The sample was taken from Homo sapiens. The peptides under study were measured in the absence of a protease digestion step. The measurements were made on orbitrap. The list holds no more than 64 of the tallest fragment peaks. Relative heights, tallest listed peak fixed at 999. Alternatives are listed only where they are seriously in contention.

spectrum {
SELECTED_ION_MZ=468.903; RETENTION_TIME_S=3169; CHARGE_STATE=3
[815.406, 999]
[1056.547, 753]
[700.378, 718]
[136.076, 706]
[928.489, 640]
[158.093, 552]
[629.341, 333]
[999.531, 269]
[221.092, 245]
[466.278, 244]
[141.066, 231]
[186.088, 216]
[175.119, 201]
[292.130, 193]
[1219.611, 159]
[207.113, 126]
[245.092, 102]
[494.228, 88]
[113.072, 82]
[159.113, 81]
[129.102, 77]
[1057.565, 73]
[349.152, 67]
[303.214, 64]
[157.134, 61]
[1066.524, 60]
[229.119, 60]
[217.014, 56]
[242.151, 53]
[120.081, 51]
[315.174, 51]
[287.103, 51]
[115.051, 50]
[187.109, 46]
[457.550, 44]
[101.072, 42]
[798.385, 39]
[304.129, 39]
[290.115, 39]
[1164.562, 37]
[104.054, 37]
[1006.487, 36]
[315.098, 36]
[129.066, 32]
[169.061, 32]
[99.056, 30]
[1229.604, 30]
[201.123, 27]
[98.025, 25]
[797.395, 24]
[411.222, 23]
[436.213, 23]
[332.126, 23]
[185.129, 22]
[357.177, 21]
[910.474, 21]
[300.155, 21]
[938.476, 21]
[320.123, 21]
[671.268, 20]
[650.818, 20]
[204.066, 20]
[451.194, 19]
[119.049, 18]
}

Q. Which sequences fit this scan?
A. NAYGALDAYYKR
Confidence in the match: 99%
Other possibilities: nothing close

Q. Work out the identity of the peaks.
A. 175.119 y1, 303.214 y2, 466.278 y3, 629.341 y4, 315.174 y4++, 700.378 y5, 815.406 y6, 928.489 y7, 999.531 y8, 1056.547 y9, 1219.611 y10, 186.088 b2, 349.152 b3, 797.395 y6-H2O, 798.385 y6-NH3, 910.474 y7-H2O, 169.061 b2-NH3, 332.126 b3-NH3, 158.093 a2, 101.072 int(GA-CO), 129.066 int(GA), 157.134 int(AL-CO), 185.129 int(AL), 201.123 int(LD-CO), 221.092 int(YG), 229.119 int(LD), 242.151 int(GAL), 292.130 int(AYG), 300.155 int(ALD), 357.177 int(GALD), 136.076 immonium Y